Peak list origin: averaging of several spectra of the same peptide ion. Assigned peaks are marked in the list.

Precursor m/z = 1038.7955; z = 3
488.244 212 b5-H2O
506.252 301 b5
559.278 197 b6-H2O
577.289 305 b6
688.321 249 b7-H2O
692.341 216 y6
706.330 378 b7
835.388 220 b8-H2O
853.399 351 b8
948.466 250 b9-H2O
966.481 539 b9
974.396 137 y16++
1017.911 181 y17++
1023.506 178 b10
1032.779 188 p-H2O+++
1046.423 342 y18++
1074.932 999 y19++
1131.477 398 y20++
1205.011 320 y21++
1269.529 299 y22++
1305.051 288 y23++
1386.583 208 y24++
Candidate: GATIYAEFLGGSFTC(cam)DAYHMTEPHPEGR
How sure: very likely, 90%
Modified residues: carbamidomethylation on C15; Chemical formula: C137H196N36O44S2; Calculated mass: 3113.3648 Da; Cleavages seen: 10 of 27; Order not fixed by the main ion series: G1-I4, F13-E22, P23-R28

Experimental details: organism=Zea mays. The spectra were recorded with CID fragmentation.